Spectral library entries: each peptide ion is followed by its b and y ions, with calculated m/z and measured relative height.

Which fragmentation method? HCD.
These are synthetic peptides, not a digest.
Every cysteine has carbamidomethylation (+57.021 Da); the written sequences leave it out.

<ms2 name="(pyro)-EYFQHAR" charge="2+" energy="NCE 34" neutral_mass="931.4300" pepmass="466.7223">
<mass_to_charge>175.119 246.156 256.140 275.103 329.675 383.215 411.206 422.171 511.274 658.342 687.289</mass_to_charge>
<abundance>36 55 5 5 18 100 3 8 51 23 2</abundance>
<label>"y(1)" "y(2)" "y(4)^2" "b(2)" "y(5)^2" "y(3)" "y(6)^2" "b(3)" "y(4)" "y(5)" "b(5)"</label>
</ms2>

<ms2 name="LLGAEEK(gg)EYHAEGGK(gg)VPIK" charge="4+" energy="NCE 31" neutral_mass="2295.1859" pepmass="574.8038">
<mass_to_charge>147.113 227.175 260.197 284.197 349.732 357.250 456.318 471.274 484.277 506.793 561.965 574.285 575.322 604.979 613.319 647.322 647.994 656.854 671.673 690.680 721.375 728.375 755.477 812.499 842.444 906.966 941.541 971.487 1007.005 1012.579 1035.516 1149.637 1312.701</mass_to_charge>
<abundance>28 53 7 9 3 100 15 3 4 5 8 14 42 5 4 7 13 48 62 89 46 45 11 44 72 70 36 46 16 43 26 4 4</abundance>
<label>"y(1)" "b(2)" "y(2)" "b(3)" "y(5)^2" "y(3)" "y(4)" "y(8)^2" "b(5)" "y(9)^2" "y(13)^3" "b(9)^2" "y(10)^2" "y(14)^3" "b(6)" "b(16)^3" "y(15)^3" "y(11)^2" "y(16)^3" "y(17)^3" "y(12)^2" "y(18)^3" "y(6)" "y(7)" "y(13)^2" "y(14)^2" "y(8)" "y(15)^2" "y(16)^2" "y(9)" "y(17)^2" "y(10)" "y(11)"</label>
</ms2>

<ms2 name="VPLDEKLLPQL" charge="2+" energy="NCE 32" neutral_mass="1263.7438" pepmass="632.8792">
<mass_to_charge>132.102 197.128 260.160 310.213 357.213 425.239 470.297 554.282 567.332 583.345 682.377 711.476 795.461 840.519 908.545 955.546 1005.598 1068.630 1165.683</mass_to_charge>
<abundance>7 27 11 3 100 6 10 11 5 78 6 5 16 9 37 37 2 26 9</abundance>
<label>"y(1)" "b(2)" "y(2)" "b(3)" "y(3)" "b(4)" "y(4)" "b(5)" "b(10)^2" "y(10)^2" "b(6)" "y(6)" "b(7)" "y(7)" "b(8)" "y(8)" "b(9)" "y(9)" "y(10)"</label>
</ms2>

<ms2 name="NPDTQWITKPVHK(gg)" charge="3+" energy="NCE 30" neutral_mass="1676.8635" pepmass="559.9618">
<mass_to_charge>212.103 261.156 297.672 327.130 361.719 398.215 412.243 428.178 468.785 497.283 556.236 561.825 594.336 625.854 676.378 722.431 733.891 742.315 782.418 823.478 855.400 936.562 1122.642</mass_to_charge>
<abundance>18 45 11 8 13 21 21 3 34 5 5 63 97 16 58 21 100 8 39 61 5 18 8</abundance>
<label>"b(2)" "y(1)" "y(4)^2" "b(3)" "y(5)^2" "y(2)" "y(6)^2" "b(4)" "y(7)^2" "y(3)" "b(5)" "y(8)^2" "y(4)" "y(9)^2" "y(10)^2" "y(5)" "y(11)^2" "b(6)" "y(12)^2" "y(6)" "b(7)" "y(7)" "y(8)"</label>
</ms2>

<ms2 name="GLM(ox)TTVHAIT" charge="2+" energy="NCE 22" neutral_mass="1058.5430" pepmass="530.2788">
<mass_to_charge>120.066 171.113 233.150 318.148 378.689 414.208 419.196 441.246 445.226 470.750 520.244 540.314 641.362 742.409 756.371 827.408 889.445 940.492</mass_to_charge>
<abundance>45 29 10 33 4 59 8 14 100 84 6 16 12 41 4 29 31 31</abundance>
<label>"y(1)" "b(2)" "y(2)" "b(3)" "b(7)^2" "b(8)^2" "b(4)" "y(4)" "y(8)^2" "b(9)^2" "b(5)" "y(5)" "y(6)" "y(7)" "b(7)" "b(8)" "y(8)" "b(9)"</label>
</ms2>

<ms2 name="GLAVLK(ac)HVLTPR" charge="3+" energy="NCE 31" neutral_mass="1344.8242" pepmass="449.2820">
<mass_to_charge>171.113 175.119 242.150 272.172 341.218 361.719 373.219 446.772 454.302 486.303 487.313 503.314 552.848 585.372 586.364 588.367 722.431 892.536 1005.620</mass_to_charge>
<abundance>76 6 25 22 4 47 29 54 6 50 9 62 34 57 12 61 100 33 21</abundance>
<label>"b(2)" "y(1)" "b(3)" "y(2)" "b(4)" "y(6)^2" "y(3)" "y(7)^2" "b(5)" "y(4)" "b(9)^2" "y(8)^2" "y(9)^2" "y(5)" "b(11)^2" "y(10)^2" "y(6)" "y(7)" "y(8)"</label>
</ms2>